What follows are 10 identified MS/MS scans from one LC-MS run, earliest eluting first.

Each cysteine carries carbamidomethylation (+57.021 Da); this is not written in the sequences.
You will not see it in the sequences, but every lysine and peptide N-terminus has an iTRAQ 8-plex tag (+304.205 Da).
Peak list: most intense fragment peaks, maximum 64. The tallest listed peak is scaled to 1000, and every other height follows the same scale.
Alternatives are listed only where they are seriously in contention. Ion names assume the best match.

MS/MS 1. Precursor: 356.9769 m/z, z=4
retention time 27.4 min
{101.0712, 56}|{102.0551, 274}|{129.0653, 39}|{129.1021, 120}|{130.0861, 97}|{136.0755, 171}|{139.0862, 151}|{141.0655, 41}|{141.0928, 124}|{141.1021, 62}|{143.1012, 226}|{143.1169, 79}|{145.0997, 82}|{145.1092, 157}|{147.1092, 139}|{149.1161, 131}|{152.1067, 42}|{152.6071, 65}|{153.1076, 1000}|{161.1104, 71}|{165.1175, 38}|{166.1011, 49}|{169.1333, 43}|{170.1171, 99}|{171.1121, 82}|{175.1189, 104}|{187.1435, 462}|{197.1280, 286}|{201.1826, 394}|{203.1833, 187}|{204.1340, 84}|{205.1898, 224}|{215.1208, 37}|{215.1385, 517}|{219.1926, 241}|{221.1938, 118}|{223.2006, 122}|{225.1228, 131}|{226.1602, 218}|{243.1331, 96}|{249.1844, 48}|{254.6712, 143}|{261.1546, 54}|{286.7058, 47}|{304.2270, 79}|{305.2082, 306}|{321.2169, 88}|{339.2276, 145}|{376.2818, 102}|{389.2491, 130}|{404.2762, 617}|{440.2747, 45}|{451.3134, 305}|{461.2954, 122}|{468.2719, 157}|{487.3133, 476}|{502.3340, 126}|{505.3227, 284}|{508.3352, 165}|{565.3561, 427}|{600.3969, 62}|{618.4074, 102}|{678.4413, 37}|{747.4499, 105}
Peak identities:
404.2762	b1
487.3133	b2-H2O
565.3561	y3
305.2082	whole tag
451.3134	y1
505.3227	b2
102.0551	immonium E
226.1602	y1++
508.3352	y2
254.6712	y2++
747.4499	b4
618.4074	b3
376.2818	a1
600.3969	b3-H2O
678.4413	y4
Leading candidate: VTLELGGK
Confidence: very strong, 98%
Calculated monoisotopic mass: 1423.8860 Da | Intensity explained: 33% | Bond coverage: 7 of 7 | Measured neutral mass: 1423.878 Da

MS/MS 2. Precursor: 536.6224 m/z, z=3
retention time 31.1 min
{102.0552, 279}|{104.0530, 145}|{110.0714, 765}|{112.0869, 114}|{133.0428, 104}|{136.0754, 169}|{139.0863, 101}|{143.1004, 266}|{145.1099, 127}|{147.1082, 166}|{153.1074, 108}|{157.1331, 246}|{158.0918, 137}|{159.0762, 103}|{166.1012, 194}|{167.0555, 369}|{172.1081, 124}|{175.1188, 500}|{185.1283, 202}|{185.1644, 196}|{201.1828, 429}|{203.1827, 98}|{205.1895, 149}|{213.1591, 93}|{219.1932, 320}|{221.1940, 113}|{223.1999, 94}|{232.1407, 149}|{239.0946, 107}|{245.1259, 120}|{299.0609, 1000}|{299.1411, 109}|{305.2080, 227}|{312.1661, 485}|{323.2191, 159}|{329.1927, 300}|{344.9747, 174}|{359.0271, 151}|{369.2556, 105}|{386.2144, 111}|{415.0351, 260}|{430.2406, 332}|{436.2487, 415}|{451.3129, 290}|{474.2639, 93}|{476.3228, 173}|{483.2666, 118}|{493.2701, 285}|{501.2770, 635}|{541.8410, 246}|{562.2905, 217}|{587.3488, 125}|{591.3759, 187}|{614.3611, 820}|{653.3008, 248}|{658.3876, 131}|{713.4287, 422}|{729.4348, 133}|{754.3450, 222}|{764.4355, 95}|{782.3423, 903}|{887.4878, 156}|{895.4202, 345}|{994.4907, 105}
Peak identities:
782.3423	b4
614.3611	y6
501.2770	y5
175.1188	y1
312.1661	y3-NH3
713.4287	y7
436.2487	b1
895.4202	b5
430.2406	y4
329.1927	y3
493.2701	b2
102.0552	immonium E
653.3008	b3
232.1407	y2
104.0530	immonium M
158.0918	y1-NH3
483.2666	y5-H2O
112.0869	immonium R-NH3
994.4907	b6
133.0428	immonium C(cam)
Leading candidate: MGCEIVIATPGR
Confidence: very strong, 99%
Calculated monoisotopic mass: 1606.8478 Da | Intensity explained: 43% | Bond coverage: 11 of 11 | Measured neutral mass: 1606.845 Da

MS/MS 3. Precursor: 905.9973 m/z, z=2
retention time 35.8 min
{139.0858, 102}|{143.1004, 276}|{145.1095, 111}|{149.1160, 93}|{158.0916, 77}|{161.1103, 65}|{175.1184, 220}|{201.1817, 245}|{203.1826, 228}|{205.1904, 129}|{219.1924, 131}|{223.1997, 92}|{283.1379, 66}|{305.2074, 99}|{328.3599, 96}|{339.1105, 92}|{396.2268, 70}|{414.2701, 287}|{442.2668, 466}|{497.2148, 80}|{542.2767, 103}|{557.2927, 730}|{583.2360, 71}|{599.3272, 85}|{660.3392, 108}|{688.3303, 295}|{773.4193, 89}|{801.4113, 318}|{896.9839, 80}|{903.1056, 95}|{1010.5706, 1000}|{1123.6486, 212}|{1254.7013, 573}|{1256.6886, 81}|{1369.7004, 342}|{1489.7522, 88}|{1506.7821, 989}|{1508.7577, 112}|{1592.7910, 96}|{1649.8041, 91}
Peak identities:
1010.5706	y9
557.2927	b2
1254.7013	y11
442.2668	b1
1369.7004	y12
801.4113	b4
688.3303	b3
414.2701	a1
175.1184	y1
1123.6486	y10
660.3392	a3
542.2767	b7++
305.2074	whole tag
773.4193	a4
896.9839	prec-H2O++
158.0916	y1-NH3
283.1379	int. PAN
Leading candidate: HDMLPANLLQAQR
Confidence: very strong, 99%
Calculated monoisotopic mass: 1809.9826 Da | Intensity explained: 59% | Bond coverage: 6 of 12 | Source protein: 6-phosphogluconate dehydrogenase, decarboxylating (6GPD, A0A140ZY65) | Measured neutral mass: 1809.980 Da

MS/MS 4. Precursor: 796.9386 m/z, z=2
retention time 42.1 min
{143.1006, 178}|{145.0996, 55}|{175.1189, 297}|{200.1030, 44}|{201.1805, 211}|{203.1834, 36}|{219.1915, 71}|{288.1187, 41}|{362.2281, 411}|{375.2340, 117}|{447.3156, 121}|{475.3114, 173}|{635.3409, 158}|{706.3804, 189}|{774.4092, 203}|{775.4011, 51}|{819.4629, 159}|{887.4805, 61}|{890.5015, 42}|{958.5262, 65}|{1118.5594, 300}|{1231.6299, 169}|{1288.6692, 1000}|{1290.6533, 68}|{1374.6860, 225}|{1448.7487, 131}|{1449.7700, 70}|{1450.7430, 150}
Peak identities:
1288.6692	b10-NH3
362.2281	b1
1118.5594	y10
175.1189	y1
774.4092	y7
706.3804	b4
475.3114	b2
1231.6299	y11
819.4629	b5
635.3409	b3
447.3156	a2
375.2340	y3
958.5262	y9
887.4805	y8
200.1030	int. AQ
890.5015	b6
288.1187	int. AES
Leading candidate: GLCAIAQAESLR
Confidence: very strong, 99%
Calculated monoisotopic mass: 1591.8659 Da | Intensity explained: 74% | Bond coverage: 8 of 11 | Measured neutral mass: 1591.863 Da

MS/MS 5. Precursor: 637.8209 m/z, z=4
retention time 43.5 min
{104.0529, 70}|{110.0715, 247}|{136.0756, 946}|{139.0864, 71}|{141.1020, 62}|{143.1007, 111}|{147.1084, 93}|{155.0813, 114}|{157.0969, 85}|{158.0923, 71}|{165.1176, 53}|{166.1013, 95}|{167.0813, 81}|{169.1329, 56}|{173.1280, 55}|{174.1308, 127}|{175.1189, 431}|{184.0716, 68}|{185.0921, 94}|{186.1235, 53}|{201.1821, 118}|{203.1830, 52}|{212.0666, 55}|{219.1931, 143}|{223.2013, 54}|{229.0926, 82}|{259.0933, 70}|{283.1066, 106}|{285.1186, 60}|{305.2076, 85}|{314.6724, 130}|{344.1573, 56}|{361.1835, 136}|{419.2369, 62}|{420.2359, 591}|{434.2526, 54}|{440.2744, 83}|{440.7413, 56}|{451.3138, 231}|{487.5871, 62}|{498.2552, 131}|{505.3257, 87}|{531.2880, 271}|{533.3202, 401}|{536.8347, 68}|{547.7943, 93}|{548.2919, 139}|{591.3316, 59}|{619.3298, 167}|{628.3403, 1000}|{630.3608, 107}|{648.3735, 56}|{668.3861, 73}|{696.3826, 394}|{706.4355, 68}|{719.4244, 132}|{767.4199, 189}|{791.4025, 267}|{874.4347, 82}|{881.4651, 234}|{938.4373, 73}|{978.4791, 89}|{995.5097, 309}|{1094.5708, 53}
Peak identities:
628.3403	y6
136.0756	immonium Y
420.2359	b1
175.1189	y1
533.3202	b2
696.3826	b3
995.5097	b6
531.2880	y5
791.4025	y7
881.4651	b5
767.4199	b4
361.1835	y3
314.6724	y6++
155.0813	int. PG
978.4791	b6-NH3
505.3257	a2
874.4347	y8-CH4SO
229.0926	int. NN
938.4373	y8
668.3861	a3
158.0923	y1-NH3
104.0529	immonium M
344.1573	y3-NH3
1094.5708	b7
Leading candidate: DLYANNVLSGGTTM(+15.99)YPGIADR
Confidence: very strong, 99%
Calculated monoisotopic mass: 2547.2582 Da | Intensity explained: 63% | Bond coverage: 13 of 20 | Measured neutral mass: 2547.254 Da

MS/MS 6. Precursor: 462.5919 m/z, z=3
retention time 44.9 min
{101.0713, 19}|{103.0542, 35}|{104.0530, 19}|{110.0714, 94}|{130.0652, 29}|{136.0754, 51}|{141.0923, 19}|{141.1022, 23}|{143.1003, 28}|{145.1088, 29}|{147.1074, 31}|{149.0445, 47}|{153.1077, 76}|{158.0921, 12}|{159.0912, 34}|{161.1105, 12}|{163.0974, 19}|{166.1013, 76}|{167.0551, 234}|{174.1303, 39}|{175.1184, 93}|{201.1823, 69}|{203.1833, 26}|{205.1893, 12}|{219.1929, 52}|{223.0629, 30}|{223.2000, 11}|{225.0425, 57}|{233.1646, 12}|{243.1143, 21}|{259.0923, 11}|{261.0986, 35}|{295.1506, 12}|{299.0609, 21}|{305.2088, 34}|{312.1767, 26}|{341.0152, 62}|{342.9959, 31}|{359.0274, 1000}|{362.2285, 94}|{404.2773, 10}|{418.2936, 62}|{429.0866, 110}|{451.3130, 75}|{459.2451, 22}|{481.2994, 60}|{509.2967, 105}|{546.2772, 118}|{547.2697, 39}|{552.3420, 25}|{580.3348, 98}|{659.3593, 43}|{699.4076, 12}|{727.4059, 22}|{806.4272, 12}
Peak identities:
546.2772	y4
509.2967	b2
580.3348	b3
110.0714	immonium H
362.2285	b1
175.1184	y1
659.3593	y5
305.2088	whole tag
312.1767	y2
552.3420	a3
459.2451	y3
727.4059	b4
295.1506	y2-NH3
699.4076	a4
806.4272	y6
158.0921	y1-NH3
Leading candidate: GFAFISFHR
Confidence: very strong, 99%
Calculated monoisotopic mass: 1384.7559 Da | Intensity explained: 24% | Bond coverage: 8 of 8 | Source protein: Eukaryotic translation initiation factor 3 subunit G (EIF3G, A0A4Y6I1Z4) | Measured neutral mass: 1384.754 Da

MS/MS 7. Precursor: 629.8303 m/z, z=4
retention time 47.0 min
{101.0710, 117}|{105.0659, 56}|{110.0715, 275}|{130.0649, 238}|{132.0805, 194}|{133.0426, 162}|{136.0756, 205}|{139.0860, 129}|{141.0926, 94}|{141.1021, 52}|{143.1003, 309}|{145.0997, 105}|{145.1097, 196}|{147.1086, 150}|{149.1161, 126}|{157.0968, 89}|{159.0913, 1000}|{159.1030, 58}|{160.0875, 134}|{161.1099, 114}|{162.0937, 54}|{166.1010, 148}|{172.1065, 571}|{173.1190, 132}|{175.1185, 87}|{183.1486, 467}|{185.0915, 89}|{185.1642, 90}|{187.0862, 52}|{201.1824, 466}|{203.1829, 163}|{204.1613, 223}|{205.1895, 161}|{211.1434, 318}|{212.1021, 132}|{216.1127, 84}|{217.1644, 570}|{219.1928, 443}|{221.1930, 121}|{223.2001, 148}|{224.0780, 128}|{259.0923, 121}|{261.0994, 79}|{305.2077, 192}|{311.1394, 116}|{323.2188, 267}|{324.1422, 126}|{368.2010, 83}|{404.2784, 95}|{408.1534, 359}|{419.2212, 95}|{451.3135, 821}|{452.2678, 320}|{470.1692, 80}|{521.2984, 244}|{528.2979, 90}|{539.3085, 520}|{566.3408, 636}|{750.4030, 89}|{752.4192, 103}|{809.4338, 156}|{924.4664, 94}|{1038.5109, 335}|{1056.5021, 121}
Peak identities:
159.0913	immonium W
451.3135	y1
566.3408	y2
539.3085	b2
1038.5109	b7
521.2984	b2-H2O
305.2077	whole tag
133.0426	immonium C(cam)
809.4338	y4
1056.5021	y6
752.4192	y3
924.4664	b6
750.4030	b4
368.2010	y3-NH3++
Leading candidate: FSPNSSNPIIVSCGWDK
Confidence: very strong, 99%
Calculated monoisotopic mass: 2515.2991 Da | Intensity explained: 34% | Bond coverage: 9 of 16 | Measured neutral mass: 2515.292 Da

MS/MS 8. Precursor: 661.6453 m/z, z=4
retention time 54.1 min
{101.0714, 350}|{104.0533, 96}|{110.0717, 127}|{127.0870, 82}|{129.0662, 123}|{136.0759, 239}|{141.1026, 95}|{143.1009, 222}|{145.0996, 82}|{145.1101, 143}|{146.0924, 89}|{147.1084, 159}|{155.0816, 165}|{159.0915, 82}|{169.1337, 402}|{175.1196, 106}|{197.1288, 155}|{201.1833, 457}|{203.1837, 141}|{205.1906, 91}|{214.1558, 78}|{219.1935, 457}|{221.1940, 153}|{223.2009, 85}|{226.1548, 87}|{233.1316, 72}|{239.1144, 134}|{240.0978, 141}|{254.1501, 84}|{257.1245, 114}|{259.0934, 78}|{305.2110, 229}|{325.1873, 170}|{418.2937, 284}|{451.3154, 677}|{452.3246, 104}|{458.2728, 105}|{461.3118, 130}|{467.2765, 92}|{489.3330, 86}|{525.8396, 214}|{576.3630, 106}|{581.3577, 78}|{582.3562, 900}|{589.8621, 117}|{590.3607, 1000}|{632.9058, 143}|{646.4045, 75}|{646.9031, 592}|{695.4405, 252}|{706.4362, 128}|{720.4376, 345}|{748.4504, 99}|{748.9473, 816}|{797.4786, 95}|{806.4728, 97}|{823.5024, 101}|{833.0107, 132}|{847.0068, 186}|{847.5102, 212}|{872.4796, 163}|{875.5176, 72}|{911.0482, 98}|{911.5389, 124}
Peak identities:
590.3607	b5++
582.3562	y2
748.9473	b8++
451.3154	y1
646.9031	b6++
169.1337	int. PV-CO
101.0714	immonium Q
720.4376	b7++
418.2937	b1
695.4405	y3
305.2110	whole tag
525.8396	b4++
847.5102	b10++ 13C
847.0068	b10++
325.1873	int. PVQ
155.0816	int. GP
197.1288	int. PV
257.1245	int. QQ
823.5024	y4
806.4728	y4-NH3
104.0533	immonium M
797.4786	b9++
489.3330	b2
254.1501	int. GPV
127.0870	int. GP-CO
259.0934	int. EE
581.3577	b5-H2O++
Leading candidate: IAKEEIFGPVQQIMK
Confidence: very strong, 99%
Calculated monoisotopic mass: 2642.5598 Da | Intensity explained: 61% | Bond coverage: 13 of 14 | Measured neutral mass: 2642.552 Da

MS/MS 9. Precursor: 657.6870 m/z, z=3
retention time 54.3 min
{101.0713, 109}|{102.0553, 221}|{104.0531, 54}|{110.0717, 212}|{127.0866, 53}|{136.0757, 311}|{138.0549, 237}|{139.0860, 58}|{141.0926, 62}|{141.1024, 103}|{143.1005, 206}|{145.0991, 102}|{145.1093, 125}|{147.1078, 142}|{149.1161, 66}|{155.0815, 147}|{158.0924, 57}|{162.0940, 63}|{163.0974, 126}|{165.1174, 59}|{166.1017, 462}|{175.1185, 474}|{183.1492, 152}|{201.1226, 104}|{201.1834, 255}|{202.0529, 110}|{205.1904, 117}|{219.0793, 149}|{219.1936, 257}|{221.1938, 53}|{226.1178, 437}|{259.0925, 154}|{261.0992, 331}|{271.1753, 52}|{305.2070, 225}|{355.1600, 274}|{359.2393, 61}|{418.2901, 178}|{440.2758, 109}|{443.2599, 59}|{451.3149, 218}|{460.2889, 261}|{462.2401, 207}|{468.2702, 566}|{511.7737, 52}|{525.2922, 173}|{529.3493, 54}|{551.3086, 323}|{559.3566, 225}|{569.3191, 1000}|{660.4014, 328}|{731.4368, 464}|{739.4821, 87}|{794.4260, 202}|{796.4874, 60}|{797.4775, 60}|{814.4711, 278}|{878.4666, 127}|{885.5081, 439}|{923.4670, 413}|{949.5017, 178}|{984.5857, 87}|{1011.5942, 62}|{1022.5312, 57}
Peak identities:
569.3191	b2
468.2702	b1
175.1185	y1
731.4368	y7
885.5081	y9-CH4SO
226.1178	int. PQ
923.4670	b5
660.4014	y6
551.3086	b2-H2O
136.0757	immonium Y
814.4711	y8-CH4SO
355.1600	int. PQE
460.2889	y4
559.3566	y5
102.0553	immonium E
794.4260	b4
949.5017	y9
219.0793	int. AM(+15.99)
878.4666	y8
440.2758	a1
101.0713	immonium Q
201.1226	int. TV
359.2393	y3
443.2599	y4-NH3
158.0924	y1-NH3
1022.5312	b6
104.0531	immonium M
271.1753	y2-NH3
Leading candidate: YTPQEVAM(+15.99)ATVTALR
Confidence: very strong, 99%
Calculated monoisotopic mass: 1970.0450 Da | Intensity explained: 59% | Bond coverage: 12 of 14 | Source protein: Fructose-bisphosphate aldolase (A0A161BXA8) | Measured neutral mass: 1970.039 Da

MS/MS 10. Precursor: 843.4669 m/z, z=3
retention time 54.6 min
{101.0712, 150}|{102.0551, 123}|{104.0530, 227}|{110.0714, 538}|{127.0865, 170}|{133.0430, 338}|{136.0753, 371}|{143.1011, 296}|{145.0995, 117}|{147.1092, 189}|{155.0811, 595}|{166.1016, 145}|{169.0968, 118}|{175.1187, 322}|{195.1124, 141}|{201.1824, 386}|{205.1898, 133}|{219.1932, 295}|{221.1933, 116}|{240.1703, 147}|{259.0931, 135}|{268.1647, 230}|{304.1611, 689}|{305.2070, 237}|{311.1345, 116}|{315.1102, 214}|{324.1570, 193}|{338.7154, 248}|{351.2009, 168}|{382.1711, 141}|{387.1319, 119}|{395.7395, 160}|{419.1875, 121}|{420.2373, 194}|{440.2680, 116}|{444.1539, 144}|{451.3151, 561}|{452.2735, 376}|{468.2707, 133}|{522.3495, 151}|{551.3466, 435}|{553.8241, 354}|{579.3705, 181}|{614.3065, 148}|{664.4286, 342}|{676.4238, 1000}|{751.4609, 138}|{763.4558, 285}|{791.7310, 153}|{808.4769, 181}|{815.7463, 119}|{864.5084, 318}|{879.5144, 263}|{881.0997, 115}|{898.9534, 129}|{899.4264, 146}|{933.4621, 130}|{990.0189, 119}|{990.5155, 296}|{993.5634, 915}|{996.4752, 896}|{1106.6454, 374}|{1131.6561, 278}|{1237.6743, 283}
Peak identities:
676.4238	y4
993.5634	b7
451.3151	y1
551.3466	b2
452.2735	b1
1106.6454	b8
664.4286	b3
133.0430	immonium C(cam)
864.5084	y6
763.4558	y5
1237.6743	b9
1131.6561	y9
879.5144	b6
338.7154	y4++
268.1647	int. PGL
104.0530	immonium M
315.1102	int. CPG
579.3705	y3
808.4769	b5
522.3495	y2
751.4609	b4
Leading candidate: FVLSGANIMCPGLTSPGAK
Confidence: very strong, 99%
Calculated monoisotopic mass: 2527.3752 Da | Intensity explained: 43% | Bond coverage: 16 of 18 | Measured neutral mass: 2527.379 Da

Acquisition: Digestion was done with trypsin. Note that the instrument was Q Exactive.